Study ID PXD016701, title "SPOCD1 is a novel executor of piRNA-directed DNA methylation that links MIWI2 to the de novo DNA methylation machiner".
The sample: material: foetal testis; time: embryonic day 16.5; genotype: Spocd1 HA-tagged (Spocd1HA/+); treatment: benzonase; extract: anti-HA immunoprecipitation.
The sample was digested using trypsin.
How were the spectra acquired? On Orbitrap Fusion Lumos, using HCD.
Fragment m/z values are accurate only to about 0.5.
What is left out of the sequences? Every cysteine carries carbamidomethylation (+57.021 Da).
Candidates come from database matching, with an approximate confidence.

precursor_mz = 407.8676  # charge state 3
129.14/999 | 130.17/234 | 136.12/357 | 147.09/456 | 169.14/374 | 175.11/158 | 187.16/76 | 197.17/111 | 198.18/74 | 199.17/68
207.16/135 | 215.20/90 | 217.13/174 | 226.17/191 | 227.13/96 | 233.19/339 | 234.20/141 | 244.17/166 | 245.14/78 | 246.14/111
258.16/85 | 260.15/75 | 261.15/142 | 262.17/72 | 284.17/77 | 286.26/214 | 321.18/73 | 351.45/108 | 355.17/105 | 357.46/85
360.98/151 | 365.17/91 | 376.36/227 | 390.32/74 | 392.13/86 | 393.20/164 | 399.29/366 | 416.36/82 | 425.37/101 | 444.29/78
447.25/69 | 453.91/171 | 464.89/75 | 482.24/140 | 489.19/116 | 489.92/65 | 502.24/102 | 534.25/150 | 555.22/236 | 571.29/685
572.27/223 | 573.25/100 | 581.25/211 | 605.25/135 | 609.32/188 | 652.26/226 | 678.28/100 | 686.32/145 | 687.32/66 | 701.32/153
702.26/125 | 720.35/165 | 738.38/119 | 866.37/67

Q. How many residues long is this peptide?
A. Its length is 12 residues.

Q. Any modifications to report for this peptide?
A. No, nothing to report.

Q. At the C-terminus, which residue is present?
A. That is arginine (R).

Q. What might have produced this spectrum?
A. {"LMAGEDASGSKR": "firm, 99%"}

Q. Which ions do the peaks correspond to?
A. 555.22 y11++ | 286.26 y2-NH3 | 217.13 a2 | 453.91 y9++ | 720.35 y7 | 175.11 y1 | 360.98 y7++ | 534.25 y5 | 605.25 y6 | 489.19 y10++ | 355.17 b4-H2O | 502.24 b5 | 425.37 y8++ | 390.32 y3 | 447.25 y4